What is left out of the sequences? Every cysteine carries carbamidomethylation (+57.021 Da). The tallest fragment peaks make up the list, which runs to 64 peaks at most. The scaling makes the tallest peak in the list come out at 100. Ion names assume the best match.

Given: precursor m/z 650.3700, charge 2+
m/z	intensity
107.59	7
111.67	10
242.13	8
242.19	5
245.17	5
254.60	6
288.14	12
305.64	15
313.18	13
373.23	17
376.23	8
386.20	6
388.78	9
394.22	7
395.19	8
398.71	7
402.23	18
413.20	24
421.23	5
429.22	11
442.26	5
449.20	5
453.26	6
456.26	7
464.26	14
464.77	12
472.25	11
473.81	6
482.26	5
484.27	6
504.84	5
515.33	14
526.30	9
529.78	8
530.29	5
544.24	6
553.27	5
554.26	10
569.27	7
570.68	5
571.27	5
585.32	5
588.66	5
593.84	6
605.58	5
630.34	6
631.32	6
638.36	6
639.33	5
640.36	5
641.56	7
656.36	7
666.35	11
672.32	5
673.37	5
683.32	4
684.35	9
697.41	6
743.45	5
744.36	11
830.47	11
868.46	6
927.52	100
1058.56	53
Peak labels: y4 402.23; y6 630.34; y8 830.47; y9 927.52; y9(2+) 464.26; y10 1058.56; y10(2+) 529.78; b2 242.19; b3 373.23; y11-17(2+) 585.32; b4-17 453.26; b9-18(2+) 484.27; int PSLD 413.20
First choice: LKMPSLDISAPK (highly likely)
Molecular formula: C58H102N14O17S
Monoisotopic mass: 1298.7268 Da
Share of listed intensity explained: 42%
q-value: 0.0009
Precursor neutral mass: 1298.725 Da

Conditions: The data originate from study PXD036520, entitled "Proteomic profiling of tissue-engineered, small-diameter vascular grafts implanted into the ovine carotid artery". Species: Ovis aries. Digestion enzyme: trypsin. Instrument = timsTOF Pro.